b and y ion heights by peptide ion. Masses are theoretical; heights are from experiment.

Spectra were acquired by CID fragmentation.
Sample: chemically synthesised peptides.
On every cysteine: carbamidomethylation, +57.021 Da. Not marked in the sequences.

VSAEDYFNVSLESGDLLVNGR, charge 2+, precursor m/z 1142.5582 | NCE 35
346.183:4[y3]  445.252:14[y4]  558.336:13[y5]  665.278:5[b6]  671.420:17[y6]
786.447:6[y7]  812.346:5[b7]  843.468:22[y8]  926.389:12[b8]  930.500:52[y9]
1013.989:10[y18^2+]  1025.457:39[b9]  1049.508:12[y19^2+]  1059.543:44[y10]  1112.490:25[b10]
1172.627:17[y11]  1225.573:10[b11]  1259.659:100[y12]  1354.616:18[b12]  1358.727:22[y13]
1441.648:5[b13]  1472.770:17[y14]  1498.670:4[b14]  1613.697:2[b15]  1619.839:14[y15]
1726.781:3[b16]  1782.902:7[y16]  1839.865:12[b17]  1897.929:6[y17]  1938.933:11[b18]

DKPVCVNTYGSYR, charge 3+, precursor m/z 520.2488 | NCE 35
171.095:1[b3^2+]  175.119:2[y1]  213.111:1[y3^2+]  244.129:12[b2]  300.644:9[b5^2+]
323.153:10[y5^2+]  338.182:3[y2]  341.182:3[b3]  350.178:9[b6^2+]  373.677:8[y6^2+]
407.200:13[b7^2+]  425.214:8[y3]  430.698:10[y7^2+]  440.250:10[b4]  480.233:6[y8^2+]
482.236:100[y4]  539.255:27[b9^2+]  560.248:16[y9^2+]  567.766:4[b10^2+]  600.281:19[b5]
609.782:2[y10^2+]  611.282:2[b11^2+]  645.299:39[y5]  658.309:40[y11^2+]  692.814:3[b12^2+]
699.349:20[b6]  722.356:1[y12^2+]  746.347:15[y6]  813.392:16[b7]  860.390:16[y7]
914.440:9[b8]  959.458:1[y8]  1077.503:1[b9]

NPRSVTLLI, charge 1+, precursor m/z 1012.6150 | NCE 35
358.270:1[y3]  368.204:4[b3]  455.236:4[b4]  459.318:1[y4]  554.305:5[b5]
558.386:2[y5]  645.418:1[y6]  655.352:9[b6]  768.436:22[b7]  801.519:100[y7]
881.520:73[b8]  898.572:20[y8]

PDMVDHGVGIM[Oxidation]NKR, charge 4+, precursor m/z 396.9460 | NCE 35
152.111:1[y2^2+]  175.119:3[y1]  188.769:1[y4^3+]  209.132:1[y3^2+]  213.087:11[b2]
226.464:1[y5^3+]  278.494:1[y7^3+]  282.650:3[y4^2+]  297.501:1[y8^3+]  303.214:1[y2]
339.192:9[y5^2+]  343.187:33[y9^3+]  348.145:20[b6^2+]  367.703:15[y6^2+]  376.655:51[b7^2+]
381.529:100[y10^3+]  414.552:12[y11^3+]  417.237:18[y7^2+]  417.257:18[y3]  426.189:2[b8^2+]
443.196:2[b4]  445.747:50[y8^2+]  454.700:3[b9^2+]  458.232:58[y12^3+]  470.888:1[b13^3+]
496.575:63[y13^3+]  511.242:3[b10^2+]  514.277:10[y9^2+]  558.223:12[b5]  564.292:5[y4]
571.790:16[y10^2+]  584.760:1[b11^2+]  621.325:21[y11^2+]  677.376:1[y5]  686.845:1[y12^2+]
695.282:1[b6]  734.398:2[y6]  752.303:1[b7]  833.466:1[y7]  851.372:1[b8]
890.488:1[y8]  908.393:1[b9]  1021.477:1[b10]